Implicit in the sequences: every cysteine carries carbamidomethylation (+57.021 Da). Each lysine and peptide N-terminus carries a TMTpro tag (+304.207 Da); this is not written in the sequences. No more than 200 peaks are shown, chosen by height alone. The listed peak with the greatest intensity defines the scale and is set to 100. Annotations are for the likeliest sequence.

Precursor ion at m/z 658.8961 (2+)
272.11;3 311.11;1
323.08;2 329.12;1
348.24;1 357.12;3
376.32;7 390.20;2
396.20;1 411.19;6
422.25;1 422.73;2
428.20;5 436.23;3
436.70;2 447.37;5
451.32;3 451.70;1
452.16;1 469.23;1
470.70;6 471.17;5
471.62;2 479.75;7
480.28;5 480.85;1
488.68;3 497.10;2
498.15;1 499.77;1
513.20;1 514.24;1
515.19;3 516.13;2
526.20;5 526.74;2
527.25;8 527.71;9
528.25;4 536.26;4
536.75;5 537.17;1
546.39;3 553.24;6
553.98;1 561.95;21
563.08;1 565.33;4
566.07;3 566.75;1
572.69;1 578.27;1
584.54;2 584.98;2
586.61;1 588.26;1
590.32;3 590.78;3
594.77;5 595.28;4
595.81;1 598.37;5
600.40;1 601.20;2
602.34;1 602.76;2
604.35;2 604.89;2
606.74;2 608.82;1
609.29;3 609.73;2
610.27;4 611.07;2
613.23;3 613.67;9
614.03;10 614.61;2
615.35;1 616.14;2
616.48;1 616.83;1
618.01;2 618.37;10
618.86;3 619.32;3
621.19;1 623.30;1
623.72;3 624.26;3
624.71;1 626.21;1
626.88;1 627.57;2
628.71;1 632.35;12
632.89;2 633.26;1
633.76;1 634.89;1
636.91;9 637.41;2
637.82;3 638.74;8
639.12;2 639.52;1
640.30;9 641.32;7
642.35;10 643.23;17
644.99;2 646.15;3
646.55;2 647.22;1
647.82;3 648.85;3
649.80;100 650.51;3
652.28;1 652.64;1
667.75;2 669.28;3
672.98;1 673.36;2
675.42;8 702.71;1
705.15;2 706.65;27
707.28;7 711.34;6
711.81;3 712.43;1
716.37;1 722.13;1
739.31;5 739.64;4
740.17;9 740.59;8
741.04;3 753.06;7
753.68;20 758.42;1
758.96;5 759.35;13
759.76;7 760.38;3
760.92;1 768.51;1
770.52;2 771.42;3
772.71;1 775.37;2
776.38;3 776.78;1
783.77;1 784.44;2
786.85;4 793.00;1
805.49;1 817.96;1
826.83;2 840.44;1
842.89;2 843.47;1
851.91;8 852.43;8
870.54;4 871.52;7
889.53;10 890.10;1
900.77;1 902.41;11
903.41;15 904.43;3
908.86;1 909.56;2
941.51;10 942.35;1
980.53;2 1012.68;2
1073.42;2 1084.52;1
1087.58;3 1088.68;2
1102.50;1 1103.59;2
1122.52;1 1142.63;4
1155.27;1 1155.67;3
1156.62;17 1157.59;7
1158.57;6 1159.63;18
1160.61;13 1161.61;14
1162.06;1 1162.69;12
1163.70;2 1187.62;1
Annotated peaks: 428.20: y4; 642.35: y6; 771.42: y7; 870.54: y8; 941.51: y9; 376.32: b1; 447.37: b2; 546.39: b3; 675.42: b4; 776.38: b5; 889.53: b6; 1142.63: b9; 852.43: y8-H2O; 871.52: b6-H2O; 649.80: precursor-H2O(2+); 942.35: y9 M+1
Likeliest peptide: AAVETLPGVR [0.98]
Modified residues: only the fixed ones
Formula: C52[13C]7H102N14[15N]2O17
Precursor mass error: -0.6 ppm
Protein: Asp23/Gls24 family envelope stress response protein (KY5_6524, A0A291QIY6)
Residues: 116-125
Measured neutral mass: 1315.778 Da
Order not fixed by the main ion series: P7-V9

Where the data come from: Sample origin: Streptomyces formicae. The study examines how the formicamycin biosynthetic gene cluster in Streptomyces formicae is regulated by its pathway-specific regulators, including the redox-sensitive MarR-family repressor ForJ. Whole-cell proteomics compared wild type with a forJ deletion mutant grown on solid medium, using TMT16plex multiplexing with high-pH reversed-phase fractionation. Recorded for this sample: material: whole-cell biomass; medium: SFM agar; time: 5 days growth. Proteolytic enzyme: trypsin. The fragmentation method was CID, and the measurements were made on Orbitrap Eclipse. Fragment m/z values are accurate only to about 0.5.